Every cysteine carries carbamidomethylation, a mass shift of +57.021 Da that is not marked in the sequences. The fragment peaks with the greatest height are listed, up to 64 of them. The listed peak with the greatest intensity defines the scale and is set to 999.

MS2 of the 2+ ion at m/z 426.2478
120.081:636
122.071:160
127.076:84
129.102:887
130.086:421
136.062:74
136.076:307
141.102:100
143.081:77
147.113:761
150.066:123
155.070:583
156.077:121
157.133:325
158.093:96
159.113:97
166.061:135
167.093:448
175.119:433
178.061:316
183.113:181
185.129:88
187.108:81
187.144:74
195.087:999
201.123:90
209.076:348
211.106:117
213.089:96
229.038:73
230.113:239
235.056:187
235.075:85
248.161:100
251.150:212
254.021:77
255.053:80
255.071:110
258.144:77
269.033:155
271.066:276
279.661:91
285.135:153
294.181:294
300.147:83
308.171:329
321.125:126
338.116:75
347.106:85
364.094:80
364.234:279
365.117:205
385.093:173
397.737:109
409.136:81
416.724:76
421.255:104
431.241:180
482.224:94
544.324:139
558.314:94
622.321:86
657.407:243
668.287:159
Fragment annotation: 147.113 [y1 +K], 294.181 [y2 +F], 431.241 [y3 +H], 544.324 [y4 +I], 657.407 [y5 +I], 397.737 [y6^2 +H], 195.087 [b2 +GH], 308.171 [b3 +I], 421.255 [b4 +I], 558.314 [b5 +H], 279.661 [b5^2], 129.102 [y1-H2O], 130.086 [y1-NH3], 167.093 [a2], 364.234 [internal-HII], 120.081 [Imm-F]
Match: GHIIHFK
Certainty: very high
Molecular formula: C41H62N12O8
Intensity explained: 45%
Bonds covered: 6 of 6
Residues whose order the peaks leave open: none

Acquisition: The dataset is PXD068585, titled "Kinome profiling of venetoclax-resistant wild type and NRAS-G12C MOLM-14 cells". Derived from Homo sapiens. The study asks how acute myeloid leukemia cells become resistant to venetoclax and gilteritinib, with RAS pathway stimulation as the suspected cause. Kinome profiling by multiplexed kinase inhibitor bead enrichment compared MOLM-14 cells with wild type or G12C-mutant NRAS, either treatment-naive or venetoclax resistant. Sample details: strain: MOLM-14; material: cells; genotype: NRAS G12C; extract: multiplexed kinase inhibitor bead enrichment. Cleavage enzyme: trypsin. Fragmentation was carried out by HCD, with Q Exactive HF as the instrument.